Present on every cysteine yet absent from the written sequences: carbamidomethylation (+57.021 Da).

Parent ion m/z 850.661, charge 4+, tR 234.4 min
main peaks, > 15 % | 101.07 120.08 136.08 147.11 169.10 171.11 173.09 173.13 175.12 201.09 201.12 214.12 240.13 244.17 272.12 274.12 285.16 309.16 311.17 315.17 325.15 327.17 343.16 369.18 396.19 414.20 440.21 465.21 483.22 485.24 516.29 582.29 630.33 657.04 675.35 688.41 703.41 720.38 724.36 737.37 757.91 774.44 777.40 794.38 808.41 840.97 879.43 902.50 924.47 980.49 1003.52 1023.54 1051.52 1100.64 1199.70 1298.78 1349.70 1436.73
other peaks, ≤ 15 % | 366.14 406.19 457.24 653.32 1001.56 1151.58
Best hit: AEAAAAPAAASGPN(+0.98)QMSFTFASPTQVFFNGANVR (55%); AEAAAAPAAASGPNQ(+0.98)MSFTFASPTQVFFNGANVR (25%); AEAAAAPAAASGPNQMSFTFASPTQVFFNGANVR at M+1 (15%)
From protein: ATP synthase F(1) complex subunit delta, mitochondrial (ATP5F1D, P30049); Location: 23-56; Observed mass: 3398.615 Da
Fragment annotation under the best match:
ion	m/z
y(1)	175.12
y(5)	516.29
y(6)	630.33
y(7)	777.40
y(8)	924.47
y(9)	1023.54
y(12)	1349.70
y(12)^2	675.35
y(13)	1436.73
b(2)	201.09
b(3)	272.12
b(4)	343.16
b(5)	414.20
b(6)	485.24
b(7)	582.29
b(8)	653.32
b(9)	724.36
b(4)-18	325.15
b(5)-18	396.19
a(2)	173.09
a(4)	315.17
a(6)	457.24
int. AP	169.10
int. NV	214.12
int. AAP	240.13
int. ANV	285.16
int. PTQ-18	309.16
int. AAAP	311.17
int. PTQ	327.17
int. SFTF	483.22
int. PTQVFF	720.38
imm(Q)	101.07
imm(F)	120.08

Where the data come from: This sample is of Homo sapiens origin. Recorded for this sample: material: cell line; strain: OVISE. Fragmentation: HCD.